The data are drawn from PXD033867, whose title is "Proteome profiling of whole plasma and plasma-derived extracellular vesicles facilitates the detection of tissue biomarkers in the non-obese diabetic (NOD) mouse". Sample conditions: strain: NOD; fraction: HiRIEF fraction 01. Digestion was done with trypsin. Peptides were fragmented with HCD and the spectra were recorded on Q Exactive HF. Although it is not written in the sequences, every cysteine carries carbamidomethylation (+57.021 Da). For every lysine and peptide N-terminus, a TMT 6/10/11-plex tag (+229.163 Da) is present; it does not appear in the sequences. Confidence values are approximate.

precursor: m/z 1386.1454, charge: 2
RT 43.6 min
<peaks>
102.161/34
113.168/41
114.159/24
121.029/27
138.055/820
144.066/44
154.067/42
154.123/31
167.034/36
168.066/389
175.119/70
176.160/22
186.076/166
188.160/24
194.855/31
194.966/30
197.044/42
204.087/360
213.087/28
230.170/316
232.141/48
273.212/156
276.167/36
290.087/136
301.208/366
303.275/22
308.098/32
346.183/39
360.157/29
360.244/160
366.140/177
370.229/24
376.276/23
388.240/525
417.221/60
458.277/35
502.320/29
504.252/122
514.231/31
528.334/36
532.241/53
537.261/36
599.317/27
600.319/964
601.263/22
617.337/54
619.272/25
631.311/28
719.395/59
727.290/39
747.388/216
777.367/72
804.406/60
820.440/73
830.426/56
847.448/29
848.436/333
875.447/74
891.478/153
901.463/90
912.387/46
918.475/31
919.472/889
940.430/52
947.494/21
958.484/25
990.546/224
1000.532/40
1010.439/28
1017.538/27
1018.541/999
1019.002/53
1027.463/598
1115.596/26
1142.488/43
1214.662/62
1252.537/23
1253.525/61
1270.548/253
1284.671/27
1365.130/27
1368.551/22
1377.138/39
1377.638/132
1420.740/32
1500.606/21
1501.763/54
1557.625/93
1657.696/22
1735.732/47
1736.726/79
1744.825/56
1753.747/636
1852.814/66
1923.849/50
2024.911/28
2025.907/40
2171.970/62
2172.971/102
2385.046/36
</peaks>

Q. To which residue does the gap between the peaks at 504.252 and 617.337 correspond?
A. The gap is 113.085, which matches leucine or isoleucine (L/I), residue mass 113.084.

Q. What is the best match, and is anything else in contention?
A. ASPDFTAVPVGDDQDSYCLSANGR - 0.99

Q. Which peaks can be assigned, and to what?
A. y(1) +R at 175.12, y(2) +G at 232.14, y(3) +N at 346.18, y(4) +A at 417.22, y(5) +S at 504.25, y(6) +L at 617.34, y(7) +C at 777.37, y(8) +Y at 940.43, y(9) +S at 1027.46, y(10) +D at 1142.49, y(11) +Q at 1270.55, y(13) +DD at 1500.61, y(14) +G at 1557.63, y(16) +PV at 1753.75, y(17) +V at 1852.81, y(18) +A at 1923.85, y(19) +T at 2024.91, y(20) +F at 2171.97, b(1) +A at 301.21, b(2) +S at 388.24, b(4) +PD at 600.32, b(5) +F at 747.39, b(6) +T at 848.44, b(7) +A at 919.47, b(8) +V at 1018.54, b(9) +P at 1115.60, b(10) +V at 1214.66, b(15) at 1744.83, y(9)-NH3 at 1010.44, y(11)-H2O at 1252.54, y(11)-NH3 at 1253.53, y(12)-NH3 at 1368.55, y(16)-H2O at 1735.73, y(16)-NH3 at 1736.73, b(2)-H2O at 370.23, b(6)-H2O at 830.43, b(7)-H2O at 901.46, b(8)-H2O at 1000.53, a(1) at 273.21, a(2) at 360.24, a(5) at 719.40, a(6) at 820.44, a(7) at 891.48, a(8) at 990.55, parent-H2O^2 at 1377.14, parent-NH3^2 at 1377.64, PD internal at 213.09, PDF internal at 360.16, PDFTA internal at 532.24, PDFTAV internal at 631.31, whole tag at 230.17, y(19) 13C at 2025.91, y(20) 13C at 2172.97

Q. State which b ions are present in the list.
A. b1, b2, b4, b5, b6, b7, b8, b9, b10 and b15.

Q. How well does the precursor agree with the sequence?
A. The theoretical value, m/z 1386.1426, yields a relative error of +2.0 ppm.

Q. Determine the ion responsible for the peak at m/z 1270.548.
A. m/z: 1270.548 | Ion: y(11) | Description: the last 11 residues (QDSYCLSANGR), charge 1+